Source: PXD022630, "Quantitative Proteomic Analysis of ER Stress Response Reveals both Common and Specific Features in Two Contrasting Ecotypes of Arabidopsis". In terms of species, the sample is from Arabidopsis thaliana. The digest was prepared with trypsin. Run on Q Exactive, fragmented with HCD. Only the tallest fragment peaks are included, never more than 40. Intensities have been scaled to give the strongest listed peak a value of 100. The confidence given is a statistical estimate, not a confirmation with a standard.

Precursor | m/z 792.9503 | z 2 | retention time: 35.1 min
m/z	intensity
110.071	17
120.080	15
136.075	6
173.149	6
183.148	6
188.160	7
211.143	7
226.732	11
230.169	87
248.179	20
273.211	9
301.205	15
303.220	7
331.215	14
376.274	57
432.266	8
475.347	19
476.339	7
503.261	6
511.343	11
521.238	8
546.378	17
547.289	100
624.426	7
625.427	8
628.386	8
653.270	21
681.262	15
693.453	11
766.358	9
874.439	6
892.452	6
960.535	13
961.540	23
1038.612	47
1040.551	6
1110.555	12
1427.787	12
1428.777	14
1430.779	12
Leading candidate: [TMT6plex]-TTDPFTFAVK[TMT6plex]
Certainty: confident, 99%
Could also be: none
Formula: C69[13C]8H119N13[15N]2O20; Monoisotopic mass: 1583.8965 Da; Mass error: -6.6 ppm; Bond coverage: 7 of 9; Measured neutral mass: 1583.886 Da; Peptide ends: one end was not made by the enzyme
Peak assignments:
F immonium: 120.080
tag ion: 230.169
a1: 303.220
b1: 331.215
y1: 376.274
b2: 432.266
y2: 475.347
y3: 546.378
b3: 547.289
y4: 693.453
b6-H2O: 874.439
b6: 892.452
y7: 1038.612
b8: 1110.555